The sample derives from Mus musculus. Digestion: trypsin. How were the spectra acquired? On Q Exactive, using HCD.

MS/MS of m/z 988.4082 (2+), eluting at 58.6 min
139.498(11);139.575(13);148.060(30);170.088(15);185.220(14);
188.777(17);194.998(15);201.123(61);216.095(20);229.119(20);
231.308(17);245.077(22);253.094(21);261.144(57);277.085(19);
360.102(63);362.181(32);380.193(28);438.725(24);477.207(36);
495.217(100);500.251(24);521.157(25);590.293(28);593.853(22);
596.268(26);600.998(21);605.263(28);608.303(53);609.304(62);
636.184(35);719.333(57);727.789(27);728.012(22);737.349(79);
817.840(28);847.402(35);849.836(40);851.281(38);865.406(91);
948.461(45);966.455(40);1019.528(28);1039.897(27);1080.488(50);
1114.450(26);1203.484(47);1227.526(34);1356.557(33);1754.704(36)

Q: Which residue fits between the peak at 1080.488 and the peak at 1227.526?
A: A difference of 147.038 is observed; it matches methionine (M) with oxidation, residue mass 147.035.

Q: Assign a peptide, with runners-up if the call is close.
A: EIHDLEQTNM(ox)EDEDIE
Estimated probability: 0.99

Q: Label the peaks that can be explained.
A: y1 at 148.06, DL-28 internal at 201.12, DL internal at 229.12, ED internal at 245.08, HD internal at 253.09, y2 at 261.14, M(ox)E internal at 277.09, DED internal at 360.10, b3-18 at 362.18, b3 at 380.19, b4-18 at 477.21, b4 at 495.22, M(ox)EDE internal at 521.16, b5-18 at 590.29, b10-18^2 at 605.26, b5 at 608.30, b6-18 at 719.33, b12-17^2 at 727.79, b6 at 737.35, b7-18 at 847.40, b14-17^2 at 849.84, b7 at 865.41, b8 at 966.46, b9 at 1080.49, b10 at 1227.53, b11 at 1356.56

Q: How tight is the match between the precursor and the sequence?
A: By calculation the m/z is 988.4073, which means an error of +0.9 ppm.

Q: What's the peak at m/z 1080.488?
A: For m/z 1080.488, the assignment is b9: the first 9 residues (EIHDLEQTN), charge 1+.

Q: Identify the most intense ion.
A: Peak m/z 495.217 -> b4: the first 4 residues (EIHD), charge 1+.